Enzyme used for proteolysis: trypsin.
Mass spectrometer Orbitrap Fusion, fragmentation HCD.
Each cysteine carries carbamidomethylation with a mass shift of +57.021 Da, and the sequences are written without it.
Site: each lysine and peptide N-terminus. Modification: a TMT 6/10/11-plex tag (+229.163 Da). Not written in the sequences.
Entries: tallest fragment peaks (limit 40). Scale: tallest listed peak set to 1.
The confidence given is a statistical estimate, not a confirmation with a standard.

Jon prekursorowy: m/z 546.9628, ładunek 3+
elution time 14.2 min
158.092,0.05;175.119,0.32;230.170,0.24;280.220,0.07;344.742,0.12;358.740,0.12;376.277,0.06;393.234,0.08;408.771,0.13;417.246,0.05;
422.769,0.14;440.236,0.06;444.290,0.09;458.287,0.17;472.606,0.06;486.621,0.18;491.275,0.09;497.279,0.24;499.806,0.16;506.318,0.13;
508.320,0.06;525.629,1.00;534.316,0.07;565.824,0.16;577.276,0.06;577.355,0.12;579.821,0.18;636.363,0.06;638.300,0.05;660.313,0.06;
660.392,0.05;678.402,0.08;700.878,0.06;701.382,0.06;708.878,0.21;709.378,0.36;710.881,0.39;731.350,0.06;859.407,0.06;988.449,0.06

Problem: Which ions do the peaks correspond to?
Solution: 175.119 y1 +R | 417.246 y3 +LE | 577.276 y4 +C | 358.740 b2^2+ +KE | 422.769 b3^2+ +Q | 458.287 b4^2+ +A | 158.092 y1-NH3 | 660.313 y5-CH4SO | 731.350 y6-CH4SO | 859.407 y7-CH4SO | 988.449 y8-CH4SO | 525.629 precursor-CH4SO^3+ | 230.170 tag ion

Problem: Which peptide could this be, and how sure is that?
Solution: KEQAM(ox)CLER
Conf.: 99%
Other possibilities: -

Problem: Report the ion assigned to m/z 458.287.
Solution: The peak at m/z 458.287 comes from b4^2+, that is, the first 4 residues (KEQA), charge 2+.